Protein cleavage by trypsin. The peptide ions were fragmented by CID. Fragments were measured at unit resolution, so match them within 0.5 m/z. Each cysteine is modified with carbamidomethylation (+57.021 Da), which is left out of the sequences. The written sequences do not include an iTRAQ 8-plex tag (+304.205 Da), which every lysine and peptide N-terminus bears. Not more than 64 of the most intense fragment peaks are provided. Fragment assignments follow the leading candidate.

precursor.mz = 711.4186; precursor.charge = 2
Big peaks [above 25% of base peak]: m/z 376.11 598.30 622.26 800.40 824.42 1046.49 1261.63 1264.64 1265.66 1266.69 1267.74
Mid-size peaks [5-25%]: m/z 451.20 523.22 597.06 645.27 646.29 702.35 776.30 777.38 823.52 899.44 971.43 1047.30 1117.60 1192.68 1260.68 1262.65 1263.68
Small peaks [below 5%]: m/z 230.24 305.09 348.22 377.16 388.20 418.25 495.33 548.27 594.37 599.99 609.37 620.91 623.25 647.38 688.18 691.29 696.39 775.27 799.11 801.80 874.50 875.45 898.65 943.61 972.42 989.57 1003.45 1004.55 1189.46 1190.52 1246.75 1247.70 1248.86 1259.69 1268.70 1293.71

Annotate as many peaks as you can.
348.22: a1 | 376.11: b1 | 377.16: b1+i | 451.20: y1 | 495.33: a2 | 523.22: b2 | 594.37: a3 | 598.30: y2 | 622.26: b3 | 623.25: b3+i | 691.29: b4-18 | 702.35: precursor-18^2 | 800.40: y4 | 824.42: b5 | 899.44: y5 | 971.43: b6 | 972.42: b6+i | 1046.49: y6 | 1047.30: y6+i

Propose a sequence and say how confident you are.
AFVSDFK, probable, 95%

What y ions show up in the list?
y1, y2, y4, y5 and y6.

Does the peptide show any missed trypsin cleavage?
There are none.